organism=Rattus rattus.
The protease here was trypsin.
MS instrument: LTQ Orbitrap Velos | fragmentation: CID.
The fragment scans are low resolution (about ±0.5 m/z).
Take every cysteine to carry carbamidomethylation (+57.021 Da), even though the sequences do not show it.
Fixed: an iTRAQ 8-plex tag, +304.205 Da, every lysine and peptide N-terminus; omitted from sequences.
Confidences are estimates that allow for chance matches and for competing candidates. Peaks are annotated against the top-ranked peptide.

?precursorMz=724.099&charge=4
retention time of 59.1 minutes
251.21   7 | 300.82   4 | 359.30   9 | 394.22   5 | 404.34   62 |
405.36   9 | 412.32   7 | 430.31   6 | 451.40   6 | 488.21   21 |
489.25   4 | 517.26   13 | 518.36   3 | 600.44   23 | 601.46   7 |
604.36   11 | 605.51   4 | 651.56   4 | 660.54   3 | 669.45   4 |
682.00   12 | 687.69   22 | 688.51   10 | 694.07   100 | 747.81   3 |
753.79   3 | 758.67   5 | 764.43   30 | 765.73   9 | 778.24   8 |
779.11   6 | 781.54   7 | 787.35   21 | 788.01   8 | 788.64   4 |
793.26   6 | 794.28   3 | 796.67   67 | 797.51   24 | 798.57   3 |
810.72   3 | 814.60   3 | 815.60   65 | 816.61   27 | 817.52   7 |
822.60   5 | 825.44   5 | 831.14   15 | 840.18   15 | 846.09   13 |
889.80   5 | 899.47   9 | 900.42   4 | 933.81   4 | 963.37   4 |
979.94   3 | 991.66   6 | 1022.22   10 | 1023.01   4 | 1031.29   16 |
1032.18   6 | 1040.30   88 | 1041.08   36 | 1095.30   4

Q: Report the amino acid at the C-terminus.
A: Arginine [R].

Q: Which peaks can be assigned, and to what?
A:
* 359.30 = y3 +PSR
* 430.31 = y4 +A
* 517.26 = y5 +S
* 604.36 = y6 +S
* 747.81 = y13^2+
* 796.67 = y14^2+ +P
* 991.66 = y18^2+
* 1040.30 = y19^2+ +P
* 694.07 = y19^3+
* 765.73 = y21^3+ +SQ
* 831.14 = y23^3+ +PV
* 404.34 = b1 +V
* 600.44 = b3 +PV
* 815.60 = b5 +SQ
* 412.32 = y4-H2O
* 669.45 = b4-H2O
* 405.36 = b1 isotope
* 518.36 = y5 isotope
* 601.46 = b3 isotope
* 605.51 = y6 isotope
* 816.61 = b5 isotope

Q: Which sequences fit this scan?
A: {"VPVSQPGM[Oxidation]ADPHQFFDDTSSAPSR": 0.99}

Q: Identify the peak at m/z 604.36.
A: Peak m/z 604.36 -> y6: the last 6 residues (SSAPSR), charge 1+.

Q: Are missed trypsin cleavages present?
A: Zero.

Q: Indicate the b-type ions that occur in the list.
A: b1, b3 and b5.

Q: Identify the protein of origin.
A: Protein YIF1B (Yif1b, Q6PEC3, Rattus norvegicus), residues 24 to 47.